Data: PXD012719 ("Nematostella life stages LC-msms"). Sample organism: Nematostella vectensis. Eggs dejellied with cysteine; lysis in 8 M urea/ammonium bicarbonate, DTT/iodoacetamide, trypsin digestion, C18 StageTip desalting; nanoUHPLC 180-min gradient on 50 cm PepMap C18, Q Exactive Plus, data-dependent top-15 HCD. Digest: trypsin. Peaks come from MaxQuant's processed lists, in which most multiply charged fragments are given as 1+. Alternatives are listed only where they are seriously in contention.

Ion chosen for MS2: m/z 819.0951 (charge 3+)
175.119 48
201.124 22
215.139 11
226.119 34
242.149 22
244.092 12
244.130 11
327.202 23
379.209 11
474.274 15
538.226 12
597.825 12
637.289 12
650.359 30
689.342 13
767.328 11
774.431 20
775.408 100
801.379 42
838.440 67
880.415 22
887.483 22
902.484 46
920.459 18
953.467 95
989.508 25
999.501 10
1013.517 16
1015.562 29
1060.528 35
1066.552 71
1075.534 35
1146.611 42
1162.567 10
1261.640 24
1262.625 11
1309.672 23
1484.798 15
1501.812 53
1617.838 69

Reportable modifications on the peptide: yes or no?
The answer is no.

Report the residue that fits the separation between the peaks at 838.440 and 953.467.
Here the gap is 115.027, a match for aspartate (D) with its residue mass of 115.027.

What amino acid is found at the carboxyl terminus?
Arginine (R)

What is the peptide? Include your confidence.
  FRTQLQQLMDKLDSTGASFIR (99%)

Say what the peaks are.
175.119 y1 | 242.149 internal-QL | 244.130 internal-DK | 597.825 y11++ | 650.359 y6 | 774.431 b6 | 838.440 y8 | 902.484 b7 | 953.467 y9 | 1015.562 b8 | 1066.552 y10 | 1075.534 b19-H2O++ | 1146.611 b9 | 1261.640 b10 | 1309.672 y12 | 1484.798 b12-H2O | 1617.838 b13

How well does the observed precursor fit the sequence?
Compared with the calculated m/z (819.0969), the error amounts to -2.2 ppm.

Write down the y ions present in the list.
y1, y6, y8, y9, y10, y11 and y12.